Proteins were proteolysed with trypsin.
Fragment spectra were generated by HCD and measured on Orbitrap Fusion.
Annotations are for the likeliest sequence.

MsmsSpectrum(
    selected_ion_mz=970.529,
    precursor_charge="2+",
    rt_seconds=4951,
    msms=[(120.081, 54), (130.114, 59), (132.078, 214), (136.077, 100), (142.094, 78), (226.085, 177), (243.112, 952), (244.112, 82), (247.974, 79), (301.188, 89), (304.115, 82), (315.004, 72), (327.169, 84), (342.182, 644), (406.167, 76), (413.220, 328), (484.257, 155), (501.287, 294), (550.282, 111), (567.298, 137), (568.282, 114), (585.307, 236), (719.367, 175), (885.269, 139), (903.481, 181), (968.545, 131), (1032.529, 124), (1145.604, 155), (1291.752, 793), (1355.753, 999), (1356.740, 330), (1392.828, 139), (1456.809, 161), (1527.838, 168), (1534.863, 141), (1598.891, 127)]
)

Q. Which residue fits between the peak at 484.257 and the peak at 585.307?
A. The separation is 101.050, consistent with threonine (T) at residue mass 101.048.

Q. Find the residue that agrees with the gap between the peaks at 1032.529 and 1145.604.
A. The interval measures 113.075 and matches leucine or isoleucine (L/I), residue mass 113.084.

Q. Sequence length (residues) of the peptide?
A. A total of 18 residues.

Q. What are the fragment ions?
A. 501.287 [y4], 719.367 [y6 +AM(ox)], 903.481 [y8 +AL], 1032.529 [y9 +E], 1145.604 [y10 +L], 1355.753 [y12 +PI], 1456.809 [y13 +T], 1527.838 [y14 +A], 1598.891 [y15 +A], 243.112 [b2 +NQ], 342.182 [b3 +V], 413.220 [b4 +A], 484.257 [b5 +A], 585.307 [b6 +T], 1291.752 [y12-CH4SO], 226.085 [b2-NH3], 567.298 [b6-H2O], 568.282 [b6-NH3], 327.169 [internal PQT]

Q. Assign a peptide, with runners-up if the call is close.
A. NQVAATPILEALAM(ox)PQTR
ID confidence: secure, 99%